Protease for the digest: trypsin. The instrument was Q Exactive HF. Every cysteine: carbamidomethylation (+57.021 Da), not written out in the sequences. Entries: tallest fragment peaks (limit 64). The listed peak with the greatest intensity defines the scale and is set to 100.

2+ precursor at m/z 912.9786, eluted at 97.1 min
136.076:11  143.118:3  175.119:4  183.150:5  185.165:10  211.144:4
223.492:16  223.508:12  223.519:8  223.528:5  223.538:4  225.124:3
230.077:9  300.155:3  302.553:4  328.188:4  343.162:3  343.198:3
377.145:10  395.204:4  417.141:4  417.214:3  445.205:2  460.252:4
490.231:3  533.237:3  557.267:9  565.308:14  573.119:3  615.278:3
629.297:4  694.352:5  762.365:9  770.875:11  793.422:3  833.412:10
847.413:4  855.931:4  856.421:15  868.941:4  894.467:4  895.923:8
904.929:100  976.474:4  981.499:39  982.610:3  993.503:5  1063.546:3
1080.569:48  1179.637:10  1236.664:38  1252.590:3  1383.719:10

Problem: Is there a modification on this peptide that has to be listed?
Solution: No reportable modification.

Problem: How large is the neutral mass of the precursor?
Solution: M = (m/z − 1.00728) × 2 = 1823.943 Da.

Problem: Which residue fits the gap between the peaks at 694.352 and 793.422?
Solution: That is a gap of 99.070, so it matches valine (V) (residue mass 99.068).

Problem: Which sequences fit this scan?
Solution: {"VLDNFGVVSTVEGIYGR": "99%"}

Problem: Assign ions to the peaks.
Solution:
immonium Y 136.08
y1+ 175.12
a2+ 185.17
internal DN 230.08
internal EGI 300.16
b3+ 328.19
internal LDN 343.16
internal GVVS 343.20
internal DNF 377.15
y3+ 395.20
internal LDNF 490.23
y5+ 565.31
b6-NH3+ 629.30
y6+ 694.35
y7+ 793.42
y8+ 894.47
y9+ 981.50
y10-NH3+ 1063.55
y10+ 1080.57
y11+ 1179.64
y12+ 1236.66
y13+ 1383.72

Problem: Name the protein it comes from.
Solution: Glycine-rich domain-containing protein 1 (KK1_012673, A0A151TH67), residues 106 to 122.